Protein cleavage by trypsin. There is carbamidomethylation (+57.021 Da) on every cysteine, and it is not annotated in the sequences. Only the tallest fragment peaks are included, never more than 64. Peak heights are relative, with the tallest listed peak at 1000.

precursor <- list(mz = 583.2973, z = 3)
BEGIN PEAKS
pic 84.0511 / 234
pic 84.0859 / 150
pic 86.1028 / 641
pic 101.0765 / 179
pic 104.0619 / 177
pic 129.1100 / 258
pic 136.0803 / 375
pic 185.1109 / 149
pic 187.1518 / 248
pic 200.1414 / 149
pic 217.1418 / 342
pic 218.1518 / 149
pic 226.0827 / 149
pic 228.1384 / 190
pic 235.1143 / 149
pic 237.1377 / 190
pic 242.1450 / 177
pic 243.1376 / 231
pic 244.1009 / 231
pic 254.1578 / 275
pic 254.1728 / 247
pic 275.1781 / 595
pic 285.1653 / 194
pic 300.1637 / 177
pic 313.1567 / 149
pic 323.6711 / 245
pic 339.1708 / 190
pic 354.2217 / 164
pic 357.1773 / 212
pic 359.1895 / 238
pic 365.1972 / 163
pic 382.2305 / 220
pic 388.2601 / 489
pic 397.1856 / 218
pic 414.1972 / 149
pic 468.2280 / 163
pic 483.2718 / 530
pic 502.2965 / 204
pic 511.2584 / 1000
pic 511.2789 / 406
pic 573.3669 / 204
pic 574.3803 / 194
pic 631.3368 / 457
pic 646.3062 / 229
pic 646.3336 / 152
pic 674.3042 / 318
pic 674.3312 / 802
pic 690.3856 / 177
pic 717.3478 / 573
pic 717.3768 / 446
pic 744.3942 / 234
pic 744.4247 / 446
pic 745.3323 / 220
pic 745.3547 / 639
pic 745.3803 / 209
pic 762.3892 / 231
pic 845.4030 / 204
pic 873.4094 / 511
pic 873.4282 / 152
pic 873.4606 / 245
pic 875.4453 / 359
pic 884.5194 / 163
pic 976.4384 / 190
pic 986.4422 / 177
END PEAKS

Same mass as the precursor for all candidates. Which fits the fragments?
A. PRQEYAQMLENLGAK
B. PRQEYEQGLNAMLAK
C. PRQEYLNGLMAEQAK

The answer is A.

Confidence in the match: confident, 99%
Explained peaks: 218.1518 -> y2, 275.1781 -> y3, 388.2601 -> y4, 502.2965 -> y5, 631.3368 -> y6, 744.4247 -> y7, 875.4453 -> y8, 254.1578 -> b2, 382.2305 -> b3, 511.2584 -> b4, 674.3312 -> b5, 745.3547 -> b6, 873.4282 -> b7, 200.1414 -> y2-H2O, 243.1376 -> y5-NH3²⁺, 237.1377 -> b2-NH3, 365.1972 -> b3-NH3, 986.4422 -> b8-H2O, 354.2217 -> a3, 483.2718 -> a4, 646.3336 -> a5, 717.3768 -> a6, 242.1450 -> int LGA, 339.1708 -> int LEN-H2O, 357.1773 -> int LEN, 414.1972 -> int ENLG, 129.1100 -> imm R